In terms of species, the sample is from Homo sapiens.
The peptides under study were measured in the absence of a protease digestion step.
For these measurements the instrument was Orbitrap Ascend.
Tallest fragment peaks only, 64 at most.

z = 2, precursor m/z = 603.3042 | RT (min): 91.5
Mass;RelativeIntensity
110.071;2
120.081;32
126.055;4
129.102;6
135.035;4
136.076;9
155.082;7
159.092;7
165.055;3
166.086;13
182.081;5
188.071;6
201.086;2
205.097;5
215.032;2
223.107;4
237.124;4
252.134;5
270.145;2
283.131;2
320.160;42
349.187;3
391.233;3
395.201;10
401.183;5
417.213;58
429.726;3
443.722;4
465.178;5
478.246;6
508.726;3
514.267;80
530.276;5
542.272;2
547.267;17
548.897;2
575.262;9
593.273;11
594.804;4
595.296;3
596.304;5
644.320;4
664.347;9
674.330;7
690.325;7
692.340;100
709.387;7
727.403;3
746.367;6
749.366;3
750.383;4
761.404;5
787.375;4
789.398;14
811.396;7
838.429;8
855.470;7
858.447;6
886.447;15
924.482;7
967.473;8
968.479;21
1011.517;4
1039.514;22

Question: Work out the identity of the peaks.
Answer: 120.081 [imm F] | 136.076 [imm Y] | 155.082 [internal PG] | 159.092 [imm W] | 166.086 [y1] | 205.097 [y2-H2O] | 223.107 [y2] | 252.134 [internal PPG] | 320.160 [y3] | 349.187 [internal PPPG] | 391.233 [internal VPPP] | 395.201 [b6^2] | 401.183 [internal WDV] | 417.213 [y4] | 443.722 [b7^2] | 465.178 [internal YWD] | 478.246 [b3] | 514.267 [y5] | 575.262 [b4-H2O] | 593.273 [b4] | 664.347 [a5] | 674.330 [b5-H2O] | 692.340 [b5] | 761.404 [a6] | 789.398 [b6] | 858.447 [a7] | 886.447 [b7]

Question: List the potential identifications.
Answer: KYWDVPPPGF, 99%

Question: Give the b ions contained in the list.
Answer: b3, b4, b5, b6 and b7.

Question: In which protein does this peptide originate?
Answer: Splicing factor U2AF 65 kDa subunit (U2AF2, P26368), residues 90 to 99.

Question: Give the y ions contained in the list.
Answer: y1, y2, y3, y4 and y5.

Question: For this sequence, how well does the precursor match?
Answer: That is an error of +1.8 ppm, since the calculated m/z is 603.3031.